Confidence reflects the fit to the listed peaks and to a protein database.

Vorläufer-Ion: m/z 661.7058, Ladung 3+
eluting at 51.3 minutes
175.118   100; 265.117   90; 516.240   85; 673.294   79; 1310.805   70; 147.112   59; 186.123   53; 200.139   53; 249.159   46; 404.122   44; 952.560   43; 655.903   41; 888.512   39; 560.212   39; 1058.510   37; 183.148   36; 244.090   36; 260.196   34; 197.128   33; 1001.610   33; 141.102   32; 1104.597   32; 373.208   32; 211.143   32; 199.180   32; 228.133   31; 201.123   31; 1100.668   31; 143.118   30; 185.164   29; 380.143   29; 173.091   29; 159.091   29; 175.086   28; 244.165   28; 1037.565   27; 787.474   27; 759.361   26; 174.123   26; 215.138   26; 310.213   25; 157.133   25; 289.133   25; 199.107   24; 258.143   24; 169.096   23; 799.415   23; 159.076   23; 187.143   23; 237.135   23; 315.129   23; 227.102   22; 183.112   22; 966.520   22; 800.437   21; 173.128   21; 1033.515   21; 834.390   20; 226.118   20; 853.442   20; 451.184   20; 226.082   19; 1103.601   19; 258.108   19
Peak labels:
* 147.112 = y1 +K
* 260.196 = y2 +I
* 787.474 = y7
* 888.512 = y8 +T
* 1100.668 = y10 +VL
* 1310.805 = y12 +PI
* 655.903 = y12++
* 560.212 = b4
* 673.294 = b5 +I
* 853.442 = b15-H2O++
* 289.133 = a2
* 310.213 = PIV internal
* 404.122 = C[Carbamidomethyl]EN internal
Top candidate: [Carbamidomethyl]-VC[Carbamidomethyl]ENIPIVLTGNKVEIK
Confidence: 0.70
Next best: another sequence or form - 0.30
Measured neutral mass: 1982.096 Da

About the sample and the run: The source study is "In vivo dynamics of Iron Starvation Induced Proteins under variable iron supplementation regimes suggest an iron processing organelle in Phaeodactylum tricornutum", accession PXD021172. The sample under study is from Phaeodactylum tricornutum. Sample details: material: cells. For digestion, trypsin was used. The experiment used Q Exactive Plus as its mass spectrometer.